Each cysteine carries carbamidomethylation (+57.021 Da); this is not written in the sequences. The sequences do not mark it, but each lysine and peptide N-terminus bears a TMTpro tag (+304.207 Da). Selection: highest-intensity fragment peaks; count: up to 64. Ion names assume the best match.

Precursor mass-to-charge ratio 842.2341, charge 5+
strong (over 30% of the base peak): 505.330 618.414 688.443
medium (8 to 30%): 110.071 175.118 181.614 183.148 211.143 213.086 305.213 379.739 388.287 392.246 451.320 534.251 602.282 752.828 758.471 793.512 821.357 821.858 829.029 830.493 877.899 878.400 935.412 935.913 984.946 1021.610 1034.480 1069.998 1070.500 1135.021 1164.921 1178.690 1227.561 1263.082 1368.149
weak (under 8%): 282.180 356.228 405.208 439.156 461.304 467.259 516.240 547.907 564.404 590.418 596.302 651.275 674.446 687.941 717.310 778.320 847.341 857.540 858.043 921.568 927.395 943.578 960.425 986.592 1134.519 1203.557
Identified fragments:
175.118	y1 +R
405.208	y3 +TE
534.251	y4 +E
778.320	y6 +ED
651.275	y10^2
392.246	b1 +S
505.330	b2 +L
618.414	b3 +I
830.493	b5 +PD
943.578	b6 +I
688.443	b7^2 +K
793.512	b9^2 +PL
829.029	b10^2 +A
857.540	b11^2 +G
921.568	b12^2 +Q
1021.610	b14^2 +EA
516.240	y4-H2O
847.341	y7-H3PO4
960.425	y8-H3PO4
1203.557	y10-H3PO4
602.282	y10-H3PO4^2
717.310	y12-H3PO4^2
752.828	y13-H3PO4^2
821.357	y14-H3PO4^2
877.899	y15-H3PO4^2
935.412	y16-H3PO4^2
984.946	y17-H3PO4^2
1034.480	y18-H3PO4^2
1069.998	y19-H3PO4^2
1134.519	y20-H3PO4^2
590.418	a3
183.148	internal IP-CO
211.143	internal IP
213.086	internal PD
282.180	internal PLA
439.156	internal HADD
467.259	internal PLAGQ
596.302	internal PLAGQE
758.471	internal PDIK
110.071	immonium H
305.213	intact tag
821.858	y14-H3PO4^2+i
858.043	b11^2+i
878.400	y15-H3PO4^2+i
935.913	y16-H3PO4^2+i
1070.500	y19-H3PO4^2+i
1135.021	y20-H3PO4^2+i
Ranked matches:
#1 SLIPDIKPLAGQEAVVDLHADDSRIS[+79.9663]EDETER 0.98
PTMs: phosphorylation on S26
Formula: C165[13C]14H295N44[15N]4O65P
Monoisotopic mass: 4206.1343 Da
Source protein: Apoptotic chromatin condensation inducer in the nucleus (ACIN1, Q9UKV3)
Protein positions: 873-904
Observed mass: 4206.134 Da
Residues the ladder does not order: P4-D5, P8-L9, E13-A14, V15-D22, S23-S26, E27-D28, T30-E31

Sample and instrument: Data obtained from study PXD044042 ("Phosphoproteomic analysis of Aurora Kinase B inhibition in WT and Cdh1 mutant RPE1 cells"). Origin (species): Homo sapiens. Sample conditions: strain: RPE1; material: cells; tmt mix: wild type and Cdh1 mutant, barasertib and untreated. The digesting enzyme was trypsin. The spectra come from Orbitrap Eclipse, and fragmentation was by HCD.